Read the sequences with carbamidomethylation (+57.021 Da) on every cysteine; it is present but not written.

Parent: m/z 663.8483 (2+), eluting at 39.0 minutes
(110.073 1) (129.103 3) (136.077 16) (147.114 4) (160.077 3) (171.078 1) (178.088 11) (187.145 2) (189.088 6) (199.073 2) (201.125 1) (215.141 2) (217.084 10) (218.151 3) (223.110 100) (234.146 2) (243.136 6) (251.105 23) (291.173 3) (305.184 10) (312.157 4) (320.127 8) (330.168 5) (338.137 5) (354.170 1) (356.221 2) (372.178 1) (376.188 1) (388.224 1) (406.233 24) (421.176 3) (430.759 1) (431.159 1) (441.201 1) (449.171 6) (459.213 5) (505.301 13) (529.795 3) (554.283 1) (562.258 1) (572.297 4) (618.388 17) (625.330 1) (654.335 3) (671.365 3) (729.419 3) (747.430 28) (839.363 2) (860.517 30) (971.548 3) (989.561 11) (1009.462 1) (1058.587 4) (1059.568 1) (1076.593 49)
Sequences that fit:
- SYSELELVTSAK, 99%
Monoisotopic mass: 1325.6715 Da
Explained intensity: 90%
From protein: Dipeptidase 2 (DPEP2, Q9H4A9)
Taxon: Homo sapiens
Neutral mass: 1325.682 Da
Order taken from the database: S1-Y2
Peak assignments: y(1) = 147.114; y(2) = 218.151; y(3) = 305.184; y(4) = 406.233; y(5) = 505.301; y(6) = 618.388; y(7) = 747.430; y(8) = 860.517; y(8)^2+ = 430.759; y(9) = 989.561; y(10) = 1076.593; b(2) = 251.105; b(3) = 338.137; y(1)-18 = 129.103; y(2)-17 = 201.125; y(4)-18 = 388.224; y(7)-18 = 729.419; y(9)-18 = 971.548; y(10)-18 = 1058.587; y(10)-17 = 1059.568; y(10)-18^2+ = 529.795; b(3)-18 = 320.127; b(4)-18 = 449.171; b(5)-18 = 562.258; a(2) = 223.110; int(TS-18) = 171.078; int(TS) = 189.088; int(SE-18) = 199.073; int(EL-28) = 215.141; int(SE) = 217.084; int(EL) = 243.136; int(SEL-18) = 312.157; int(SEL) = 330.168; int(ELE-18) = 354.170; int(LEL) = 356.221; int(ELE) = 372.178; int(SELE) = 459.213; Y immonium = 136.077

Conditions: Sample organism: Homo sapiens. Fragmentation | HCD.